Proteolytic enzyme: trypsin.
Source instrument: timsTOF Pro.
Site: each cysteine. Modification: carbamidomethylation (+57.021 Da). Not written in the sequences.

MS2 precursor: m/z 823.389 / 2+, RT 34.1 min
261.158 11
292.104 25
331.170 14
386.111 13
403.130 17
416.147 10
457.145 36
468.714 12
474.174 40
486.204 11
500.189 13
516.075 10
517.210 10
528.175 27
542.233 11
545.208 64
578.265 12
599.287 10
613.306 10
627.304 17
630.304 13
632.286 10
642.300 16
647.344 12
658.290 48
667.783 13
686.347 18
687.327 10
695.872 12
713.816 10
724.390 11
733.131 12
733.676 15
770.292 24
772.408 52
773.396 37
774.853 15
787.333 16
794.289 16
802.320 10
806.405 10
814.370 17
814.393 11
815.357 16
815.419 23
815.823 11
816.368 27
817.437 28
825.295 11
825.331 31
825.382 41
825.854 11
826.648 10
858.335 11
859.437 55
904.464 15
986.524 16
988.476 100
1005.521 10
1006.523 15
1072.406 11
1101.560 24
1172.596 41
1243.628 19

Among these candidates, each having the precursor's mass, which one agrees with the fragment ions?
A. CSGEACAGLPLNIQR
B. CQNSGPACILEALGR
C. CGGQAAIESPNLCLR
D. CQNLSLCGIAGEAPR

C, peptide CGGQAAIESPNLCLR. Compare the matched b and y ions: 0 for A, 1 for B, 11 for C and 1 for D.

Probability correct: 0.99
Ions assigned:
| m/z | ion |
|---|---|
| 386.111 | b4-NH3 |
| 457.145 | b5-NH3 |
| 474.174 | b5 |
| 517.210 | a6 |
| 545.208 | b6 |
| 658.290 | b7 |
| 686.347 | y12^2 |
| 772.408 | y6 |
| 787.333 | b8 |
| 859.437 | y7 |
| 988.476 | y8 |
| 1101.560 | y9 |
| 1172.596 | y10 |
| 1243.628 | y11 |